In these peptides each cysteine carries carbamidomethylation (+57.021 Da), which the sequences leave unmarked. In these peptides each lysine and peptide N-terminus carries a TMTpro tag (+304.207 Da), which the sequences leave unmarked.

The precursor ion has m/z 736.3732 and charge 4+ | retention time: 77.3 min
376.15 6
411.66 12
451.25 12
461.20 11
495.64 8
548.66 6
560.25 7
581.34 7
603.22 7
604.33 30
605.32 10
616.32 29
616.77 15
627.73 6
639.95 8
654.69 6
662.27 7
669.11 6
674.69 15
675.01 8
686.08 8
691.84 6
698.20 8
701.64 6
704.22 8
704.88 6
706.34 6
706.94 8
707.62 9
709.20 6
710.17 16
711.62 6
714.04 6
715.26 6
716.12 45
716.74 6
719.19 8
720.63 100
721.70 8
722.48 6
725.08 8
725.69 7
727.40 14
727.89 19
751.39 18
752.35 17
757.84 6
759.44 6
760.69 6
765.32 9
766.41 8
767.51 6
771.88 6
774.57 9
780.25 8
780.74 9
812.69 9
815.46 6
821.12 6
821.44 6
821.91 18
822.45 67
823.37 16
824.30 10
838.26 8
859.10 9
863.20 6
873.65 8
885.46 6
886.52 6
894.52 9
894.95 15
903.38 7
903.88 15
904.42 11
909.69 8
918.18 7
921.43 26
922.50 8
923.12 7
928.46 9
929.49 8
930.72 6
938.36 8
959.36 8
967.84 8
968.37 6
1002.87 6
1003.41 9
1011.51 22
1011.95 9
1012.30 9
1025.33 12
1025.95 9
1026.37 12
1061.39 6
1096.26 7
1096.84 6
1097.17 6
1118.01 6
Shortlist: {"ALDFAVSEYNKASNDM(+15.99)YHSR": 0.98}
Calculated mass: 2941.4526 Da
Precursor mass error: +3.8 ppm
Share of listed intensity explained: 26%
Backbone bonds with an ion: 12 of 19
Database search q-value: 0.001
Source protein: Cystatin-C (CST3, O19092)
Taxon: Macaca mulatta
Fragment matches: b3 (604.33); b3 isotope (605.32); y5 (709.20); b4 (751.39); y10²⁺ (765.32); y11²⁺ (821.91); b5 (822.45); b5 isotope (823.37); y6 (824.30); y12-H2O²⁺ or b18³⁺ (894.52); y12²⁺ (903.88); b6 (921.43); b6 isotope (922.50); y7 (938.36); y13²⁺ (967.84); y14²⁺ (1011.51); y8 (1025.33)

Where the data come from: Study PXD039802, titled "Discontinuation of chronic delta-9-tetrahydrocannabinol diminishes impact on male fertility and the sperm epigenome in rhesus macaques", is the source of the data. The biological source of the sample is Macaca mulatta. Seminal fluid proteins digested on S-Trap micro with trypsin, labelled with TMTpro 18-plex in two plexes with pooled references; 2D reversed-phase fractionation (20 fractions), 140-min LC, Orbitrap Fusion SPS-MS3. Enzyme used for proteolysis: trypsin. Instrument: Orbitrap Fusion. Expect fragment mass errors of up to 0.5 m/z.